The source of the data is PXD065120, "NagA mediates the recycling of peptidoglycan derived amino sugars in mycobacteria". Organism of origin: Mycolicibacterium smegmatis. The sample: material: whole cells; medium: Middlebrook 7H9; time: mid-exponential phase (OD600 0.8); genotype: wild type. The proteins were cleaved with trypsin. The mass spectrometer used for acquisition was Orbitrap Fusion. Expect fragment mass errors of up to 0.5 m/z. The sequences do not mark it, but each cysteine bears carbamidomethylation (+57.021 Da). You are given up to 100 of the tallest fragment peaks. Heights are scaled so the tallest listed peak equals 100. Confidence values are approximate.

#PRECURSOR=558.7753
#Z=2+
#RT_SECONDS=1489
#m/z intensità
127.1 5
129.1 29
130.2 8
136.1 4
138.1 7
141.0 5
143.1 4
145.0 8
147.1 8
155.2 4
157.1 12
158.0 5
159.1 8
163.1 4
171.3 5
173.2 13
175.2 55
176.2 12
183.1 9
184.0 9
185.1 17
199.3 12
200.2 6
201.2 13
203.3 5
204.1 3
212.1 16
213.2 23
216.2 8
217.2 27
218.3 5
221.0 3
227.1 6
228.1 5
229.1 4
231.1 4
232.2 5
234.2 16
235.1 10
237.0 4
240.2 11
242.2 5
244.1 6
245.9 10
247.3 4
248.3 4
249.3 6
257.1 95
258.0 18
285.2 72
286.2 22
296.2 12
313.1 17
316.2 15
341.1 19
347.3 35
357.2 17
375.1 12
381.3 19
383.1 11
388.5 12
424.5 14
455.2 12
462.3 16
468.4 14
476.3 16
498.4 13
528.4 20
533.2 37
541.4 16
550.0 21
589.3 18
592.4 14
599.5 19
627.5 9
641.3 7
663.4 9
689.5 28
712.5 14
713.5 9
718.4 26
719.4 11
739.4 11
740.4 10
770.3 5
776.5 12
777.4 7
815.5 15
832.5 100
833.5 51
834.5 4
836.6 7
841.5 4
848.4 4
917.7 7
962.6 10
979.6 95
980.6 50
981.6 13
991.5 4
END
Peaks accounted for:
* 175.2 = y1
* 476.3 = y4
* 589.3 = y5
* 718.4 = y6
* 832.5 = y7
* 979.6 = y8
* 285.2 = b2
* 528.4 = b4
* 641.3 = b5
* 712.5 = b6
* 381.3 = b3-H2O
* 257.1 = a2
* 550.0 = precursor-H2O++
* 719.4 = y6 M+1
* 833.5 = y7 M+1
* 980.6 = y8 M+1
Candidate: HFNELATER (secure)
Modified residues: none
Error: +0.1 ppm
Share of listed intensity explained: 42%
Cleavages seen: 7 of 8
Taxon: Mycolicibacterium smegmatis
Precursor neutral mass: 1115.536 Da